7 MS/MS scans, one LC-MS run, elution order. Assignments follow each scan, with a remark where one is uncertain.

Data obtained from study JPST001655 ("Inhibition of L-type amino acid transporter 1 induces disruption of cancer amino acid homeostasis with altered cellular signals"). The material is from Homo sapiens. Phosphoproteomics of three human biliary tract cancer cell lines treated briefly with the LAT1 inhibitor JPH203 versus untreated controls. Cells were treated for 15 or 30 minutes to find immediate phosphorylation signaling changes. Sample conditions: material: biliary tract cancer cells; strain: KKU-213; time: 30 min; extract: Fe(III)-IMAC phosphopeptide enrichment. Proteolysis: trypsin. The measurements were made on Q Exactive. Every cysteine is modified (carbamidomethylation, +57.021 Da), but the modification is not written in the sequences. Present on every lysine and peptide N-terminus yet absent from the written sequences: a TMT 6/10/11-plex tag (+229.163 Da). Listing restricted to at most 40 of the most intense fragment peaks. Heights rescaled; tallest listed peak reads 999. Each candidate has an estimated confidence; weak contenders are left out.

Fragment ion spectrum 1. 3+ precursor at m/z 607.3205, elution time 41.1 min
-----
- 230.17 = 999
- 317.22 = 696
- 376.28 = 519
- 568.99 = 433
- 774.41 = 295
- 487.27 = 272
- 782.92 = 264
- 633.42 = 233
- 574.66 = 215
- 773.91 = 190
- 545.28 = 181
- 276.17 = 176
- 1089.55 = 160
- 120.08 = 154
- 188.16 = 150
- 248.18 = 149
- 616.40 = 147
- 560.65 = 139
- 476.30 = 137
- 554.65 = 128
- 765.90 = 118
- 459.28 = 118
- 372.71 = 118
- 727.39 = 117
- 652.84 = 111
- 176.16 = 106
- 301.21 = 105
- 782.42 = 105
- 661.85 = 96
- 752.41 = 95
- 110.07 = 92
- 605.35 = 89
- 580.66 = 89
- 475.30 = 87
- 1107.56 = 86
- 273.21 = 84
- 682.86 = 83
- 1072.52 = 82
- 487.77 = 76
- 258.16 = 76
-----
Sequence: AGETRFT[Phospho]DTRK
Assignment confidence: 95%
Runners-up: none in contention
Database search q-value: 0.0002
Peak annotations:
m/z 120.08: imm(F)
m/z 230.17: whole tag
m/z 258.16: internal-TR
m/z 273.21: a1
m/z 301.21: b1
m/z 317.22: y3^2+
m/z 372.71: b5^2+
m/z 376.28: y1
m/z 459.28: a3
m/z 487.27: b3
m/z 487.77: b7-H3PO4^2+
m/z 545.28: b8-H3PO4^2+
m/z 574.66: prec-H3PO4^3+
m/z 616.40: y3-NH3
m/z 633.42: y3
m/z 727.39: b5-NH3
m/z 1089.55: b8-H3PO4

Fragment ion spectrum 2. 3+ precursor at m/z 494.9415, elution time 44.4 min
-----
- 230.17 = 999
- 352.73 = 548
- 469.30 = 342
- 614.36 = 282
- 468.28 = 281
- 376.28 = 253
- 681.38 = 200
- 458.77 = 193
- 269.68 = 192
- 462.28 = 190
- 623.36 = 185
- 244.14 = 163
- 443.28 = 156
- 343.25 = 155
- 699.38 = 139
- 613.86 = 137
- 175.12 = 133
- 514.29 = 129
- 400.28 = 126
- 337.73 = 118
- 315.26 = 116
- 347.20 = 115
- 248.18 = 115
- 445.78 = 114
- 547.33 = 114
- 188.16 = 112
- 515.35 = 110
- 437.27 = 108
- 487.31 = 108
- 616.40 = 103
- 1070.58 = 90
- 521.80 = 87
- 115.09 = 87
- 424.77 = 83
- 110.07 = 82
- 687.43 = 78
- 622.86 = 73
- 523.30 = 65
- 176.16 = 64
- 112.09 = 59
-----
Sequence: LGS[Phospho]PDATRK
Assignment confidence: 99%
Runners-up: none in contention
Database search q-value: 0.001
Peak annotations:
m/z 112.09: imm(R-NH3)
m/z 230.17: whole tag
m/z 315.26: a1
m/z 343.25: b1
m/z 352.73: y4^2+
m/z 376.28: y1
m/z 400.28: b2
m/z 458.77: y6^2+
m/z 462.28: prec-H3PO4^3+
m/z 469.30: b3-H3PO4
m/z 515.35: y2-NH3
m/z 521.80: y8-H3PO4^2+
m/z 616.40: y3-NH3
m/z 681.38: b5-H3PO4
m/z 687.43: y4-NH3

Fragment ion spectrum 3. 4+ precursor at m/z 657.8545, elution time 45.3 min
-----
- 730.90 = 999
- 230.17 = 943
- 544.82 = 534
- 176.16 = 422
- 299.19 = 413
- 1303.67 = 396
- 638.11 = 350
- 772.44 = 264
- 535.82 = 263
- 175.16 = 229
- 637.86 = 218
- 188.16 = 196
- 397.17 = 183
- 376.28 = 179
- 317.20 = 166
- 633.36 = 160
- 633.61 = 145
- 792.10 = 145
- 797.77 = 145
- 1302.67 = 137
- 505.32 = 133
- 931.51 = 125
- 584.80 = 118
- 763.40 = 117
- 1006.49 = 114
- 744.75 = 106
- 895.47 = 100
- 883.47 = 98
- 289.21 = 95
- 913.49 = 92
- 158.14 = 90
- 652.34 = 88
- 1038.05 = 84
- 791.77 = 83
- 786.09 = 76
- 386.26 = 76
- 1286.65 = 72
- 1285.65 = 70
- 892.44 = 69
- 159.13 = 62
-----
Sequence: S[Phospho]PTKTDPKNEEEEK
Assignment confidence: 90%
Runners-up: none in contention
Peak annotations:
m/z 230.17: whole tag
m/z 376.28: y1
m/z 397.17: b1
m/z 505.32: y2
m/z 535.82: b6-H3PO4^2+
m/z 584.80: b6^2+
m/z 633.36: prec-H3PO4^4+
m/z 633.61: prec-H3PO4^4+ M+1
m/z 730.90: y8^2+
m/z 744.75: y13^3+
m/z 763.40: y4
m/z 772.44: internal-PTKTD
m/z 892.44: y5
m/z 1006.49: y6

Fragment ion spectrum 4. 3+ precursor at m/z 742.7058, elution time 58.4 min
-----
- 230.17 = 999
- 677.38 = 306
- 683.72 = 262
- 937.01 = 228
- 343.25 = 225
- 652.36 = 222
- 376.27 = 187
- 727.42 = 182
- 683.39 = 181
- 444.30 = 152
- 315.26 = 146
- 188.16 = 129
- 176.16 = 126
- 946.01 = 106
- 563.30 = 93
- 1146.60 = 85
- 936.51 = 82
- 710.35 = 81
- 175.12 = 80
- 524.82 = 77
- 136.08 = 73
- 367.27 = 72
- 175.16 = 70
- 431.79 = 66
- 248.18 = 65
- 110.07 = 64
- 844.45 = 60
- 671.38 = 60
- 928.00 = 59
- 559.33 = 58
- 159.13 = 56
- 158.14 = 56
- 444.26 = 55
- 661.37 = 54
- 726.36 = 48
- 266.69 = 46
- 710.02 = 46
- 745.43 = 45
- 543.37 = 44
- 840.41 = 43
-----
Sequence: LTVS[Phospho]DGES[Phospho]GEEKK
Assignment confidence: 90%
Runners-up: none in contention
Peak annotations:
m/z 230.17: whole tag
m/z 315.26: a1
m/z 343.25: b1
m/z 367.27: y2^2+
m/z 376.27: y1
m/z 431.79: y3^2+
m/z 444.30: b2
m/z 524.82: y5^2+
m/z 543.37: b3
m/z 559.33: y6-H3PO4^2+
m/z 652.36: y8-H3PO4^2+
m/z 727.42: b5-H3PO4

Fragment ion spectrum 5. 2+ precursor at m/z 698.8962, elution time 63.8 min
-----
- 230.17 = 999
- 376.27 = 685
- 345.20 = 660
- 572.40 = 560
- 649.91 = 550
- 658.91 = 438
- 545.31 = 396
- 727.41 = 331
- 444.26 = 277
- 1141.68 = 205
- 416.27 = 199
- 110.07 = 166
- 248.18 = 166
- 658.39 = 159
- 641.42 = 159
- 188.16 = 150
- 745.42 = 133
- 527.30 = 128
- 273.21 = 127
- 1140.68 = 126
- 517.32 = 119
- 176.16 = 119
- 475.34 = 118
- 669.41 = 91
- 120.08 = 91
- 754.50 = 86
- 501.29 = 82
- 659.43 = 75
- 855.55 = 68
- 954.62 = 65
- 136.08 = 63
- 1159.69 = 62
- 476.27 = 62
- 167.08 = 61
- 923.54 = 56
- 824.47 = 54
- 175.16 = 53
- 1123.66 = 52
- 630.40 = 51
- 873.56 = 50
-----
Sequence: DVTLS[Phospho]PVK
Assignment confidence: 99%
Runners-up: none in contention
Peak annotations:
m/z 230.17: whole tag
m/z 345.20: b1
m/z 376.27: y1
m/z 416.27: a2
m/z 444.26: b2
m/z 475.34: y2
m/z 517.32: a3
m/z 527.30: b3-H2O
m/z 545.31: b3
m/z 572.40: y3
m/z 630.40: a4
m/z 641.42: y4-H3PO4
m/z 649.91: prec-H3PO4^2+
m/z 658.39: b4
m/z 727.41: b5-H3PO4
m/z 754.50: y5-H3PO4
m/z 824.47: b6-H3PO4
m/z 855.55: y6-H3PO4
m/z 923.54: b7-H3PO4
m/z 954.62: y7-H3PO4

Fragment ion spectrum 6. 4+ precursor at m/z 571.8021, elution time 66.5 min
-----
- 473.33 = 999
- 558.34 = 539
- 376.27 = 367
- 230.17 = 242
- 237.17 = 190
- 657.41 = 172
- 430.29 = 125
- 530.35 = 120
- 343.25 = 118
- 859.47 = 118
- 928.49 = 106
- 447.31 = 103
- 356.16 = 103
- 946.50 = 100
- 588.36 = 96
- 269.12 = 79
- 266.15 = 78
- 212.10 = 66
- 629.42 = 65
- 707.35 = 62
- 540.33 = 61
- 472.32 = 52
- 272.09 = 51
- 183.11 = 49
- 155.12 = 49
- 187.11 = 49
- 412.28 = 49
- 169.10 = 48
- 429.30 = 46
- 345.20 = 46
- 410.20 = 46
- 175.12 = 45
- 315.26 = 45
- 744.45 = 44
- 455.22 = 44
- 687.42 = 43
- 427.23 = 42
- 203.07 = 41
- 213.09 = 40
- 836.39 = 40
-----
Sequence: LSQVSDSVS[Phospho]GQTVVDPK
Assignment confidence: 55%
Runners-up: LSQVSDSVSGQT[Phospho]VVDPK (35%); LSQVSDS[Phospho]VSGQTVVDPK (5%)
Same sequence; the site is what is uncertain.
Peak annotations under the best match:
m/z 169.10: internal-VS-H2O
m/z 187.11: internal-VS
m/z 203.07: internal-SD
m/z 213.09: internal-DP
m/z 230.17: whole tag
m/z 237.17: y2^2+
m/z 315.26: a1
m/z 343.25: b1
m/z 376.27: y1
m/z 412.28: b2-H2O
m/z 430.29: b2
m/z 473.33: y2
m/z 530.35: a3
m/z 540.33: b3-H2O
m/z 558.34: b3
m/z 588.36: y3
m/z 629.42: a4
m/z 657.41: b4
m/z 687.42: y4
m/z 744.45: b5
m/z 859.47: b6
m/z 928.49: b7-H2O
m/z 946.50: b7

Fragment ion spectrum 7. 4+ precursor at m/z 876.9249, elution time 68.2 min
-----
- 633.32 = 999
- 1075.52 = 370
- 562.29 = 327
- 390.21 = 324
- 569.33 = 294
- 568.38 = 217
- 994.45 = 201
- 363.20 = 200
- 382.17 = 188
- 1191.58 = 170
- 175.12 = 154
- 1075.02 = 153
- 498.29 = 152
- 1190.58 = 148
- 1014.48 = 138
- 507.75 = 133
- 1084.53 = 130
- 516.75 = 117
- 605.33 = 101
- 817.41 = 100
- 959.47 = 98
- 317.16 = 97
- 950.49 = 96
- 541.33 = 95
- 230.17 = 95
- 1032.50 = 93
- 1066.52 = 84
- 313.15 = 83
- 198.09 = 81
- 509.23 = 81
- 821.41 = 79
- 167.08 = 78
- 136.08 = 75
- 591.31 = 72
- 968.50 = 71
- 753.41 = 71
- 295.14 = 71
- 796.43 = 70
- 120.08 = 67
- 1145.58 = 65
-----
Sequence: M[Oxidation]GQAPSQSLLPPAQDQPRS[Phospho]PVPSAFSDQSR
Assignment confidence: 90%
Runners-up: none in contention
Peak annotations:
m/z 120.08: imm(F)
m/z 175.12: y1
m/z 230.17: whole tag
m/z 295.14: internal-PSQ-H2O
m/z 313.15: internal-PSQ
m/z 390.21: y3
m/z 498.29: b3-CH4SO
m/z 509.23: internal-PPAQD
m/z 562.29: b3
m/z 569.33: b4-CH4SO
m/z 605.33: a4
m/z 633.32: b4
m/z 753.41: b6-CH4SO
m/z 817.41: b6
m/z 968.50: b8-CH4SO
m/z 994.45: y9
m/z 1014.48: b8-H2O
m/z 1032.50: b8
m/z 1075.02: y20-H3PO4^2+
m/z 1075.52: y10-H2O
m/z 1145.58: b9
m/z 1190.58: y11
m/z 1191.58: y11 M+1